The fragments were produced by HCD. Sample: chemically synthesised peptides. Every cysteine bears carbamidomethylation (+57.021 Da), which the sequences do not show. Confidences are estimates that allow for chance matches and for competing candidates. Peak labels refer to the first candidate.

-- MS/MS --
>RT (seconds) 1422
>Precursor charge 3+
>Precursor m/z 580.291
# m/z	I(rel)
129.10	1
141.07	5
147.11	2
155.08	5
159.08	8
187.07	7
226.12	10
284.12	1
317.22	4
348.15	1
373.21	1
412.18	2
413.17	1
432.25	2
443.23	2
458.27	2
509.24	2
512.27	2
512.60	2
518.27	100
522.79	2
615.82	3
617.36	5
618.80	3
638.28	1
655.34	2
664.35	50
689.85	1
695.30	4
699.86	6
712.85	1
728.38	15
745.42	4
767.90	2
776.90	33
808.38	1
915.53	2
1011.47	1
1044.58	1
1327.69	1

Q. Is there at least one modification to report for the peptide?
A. Negative.

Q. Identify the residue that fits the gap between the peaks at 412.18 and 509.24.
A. They sit 97.06 apart, and that matches proline (P) (residue mass 97.05).

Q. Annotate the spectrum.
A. 129.10 y1-H2O, 147.11 y1, 155.08 internal PG, 159.08 a2, 187.07 b2, 226.12 internal PGA, 284.12 b3, 317.22 y3, 373.21 y7++, 412.18 b5, 413.17 internal PGEE, 432.25 y4, 458.27 y9++, 509.24 b6, 518.27 y16+++, 522.79 y10++, 615.82 y12++, 617.36 y6, 655.34 y13-H2O++, 664.35 y13++, 695.30 b8, 699.86 y14++, 728.38 y15++, 745.42 y7, 767.90 y16-H2O++, 776.90 y16++, 915.53 y9, 1044.58 y10, 1327.69 y13

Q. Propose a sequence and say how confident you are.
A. {"GEPGAPGEEGLQGKDGLK": 0.99}